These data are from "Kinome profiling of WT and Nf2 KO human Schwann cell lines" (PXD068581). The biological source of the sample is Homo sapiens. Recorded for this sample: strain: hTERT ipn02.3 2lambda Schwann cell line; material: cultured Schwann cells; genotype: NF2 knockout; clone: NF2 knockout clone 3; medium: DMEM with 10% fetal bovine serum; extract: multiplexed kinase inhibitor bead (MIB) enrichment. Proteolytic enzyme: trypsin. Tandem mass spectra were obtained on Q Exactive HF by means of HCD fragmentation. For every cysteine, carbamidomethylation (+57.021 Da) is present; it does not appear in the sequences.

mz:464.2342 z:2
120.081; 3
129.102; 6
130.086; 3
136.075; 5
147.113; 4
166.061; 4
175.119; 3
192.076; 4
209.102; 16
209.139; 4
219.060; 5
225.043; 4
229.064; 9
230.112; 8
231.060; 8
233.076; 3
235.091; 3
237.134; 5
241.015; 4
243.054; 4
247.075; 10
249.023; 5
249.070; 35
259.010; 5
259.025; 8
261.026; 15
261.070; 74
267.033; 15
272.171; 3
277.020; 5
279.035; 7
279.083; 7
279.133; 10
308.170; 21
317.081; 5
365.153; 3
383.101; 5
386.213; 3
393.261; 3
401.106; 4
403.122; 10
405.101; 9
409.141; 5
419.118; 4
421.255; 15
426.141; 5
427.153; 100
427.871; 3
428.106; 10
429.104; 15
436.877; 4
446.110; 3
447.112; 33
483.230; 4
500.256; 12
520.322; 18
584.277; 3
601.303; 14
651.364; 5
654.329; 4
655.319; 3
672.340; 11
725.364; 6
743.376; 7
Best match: ATGPSGGQPR (prob. 35%)
Precursor neutral mass: 926.454 Da
Identified fragments:
120.081; 3 "unassigned"
129.102; 6 "unassigned"
130.086; 3 "unassigned"
136.075; 5 "unassigned"
147.113; 4 "unassigned"
166.061; 4 "unassigned"
175.119; 3 "y1"
192.076; 4 "unassigned"
209.102; 16 "unassigned"
209.139; 4 "unassigned"
219.060; 5 "unassigned"
225.043; 4 "unassigned"
229.064; 9 "unassigned"
230.112; 8 "b3"
231.060; 8 "unassigned"
233.076; 3 "unassigned"
235.091; 3 "unassigned"
237.134; 5 "unassigned"
241.015; 4 "unassigned"
243.054; 4 "unassigned"
247.075; 10 "unassigned"
249.023; 5 "unassigned"
249.070; 35 "unassigned"
259.010; 5 "unassigned"
259.025; 8 "unassigned"
261.026; 15 "unassigned"
261.070; 74 "unassigned"
267.033; 15 "unassigned"
272.171; 3 "y2"
277.020; 5 "unassigned"
279.035; 7 "unassigned"
279.083; 7 "unassigned"
279.133; 10 "unassigned"
308.170; 21 "unassigned"
317.081; 5 "unassigned"
365.153; 3 "unassigned"
383.101; 5 "unassigned"
386.213; 3 "unassigned"
393.261; 3 "unassigned"
401.106; 4 "unassigned"
403.122; 10 "unassigned"
405.101; 9 "unassigned"
409.141; 5 "unassigned"
419.118; 4 "unassigned"
421.255; 15 "unassigned"
426.141; 5 "unassigned"
427.153; 100 "unassigned"
427.871; 3 "unassigned"
428.106; 10 "unassigned"
429.104; 15 "unassigned"
436.877; 4 "unassigned"
446.110; 3 "unassigned"
447.112; 33 "unassigned"
483.230; 4 "unassigned"
500.256; 12 "unassigned"
520.322; 18 "unassigned"
584.277; 3 "y6-NH3"
601.303; 14 "y6"
651.364; 5 "unassigned"
654.329; 4 "unassigned"
655.319; 3 "unassigned"
672.340; 11 "unassigned"
725.364; 6 "unassigned"
743.376; 7 "unassigned"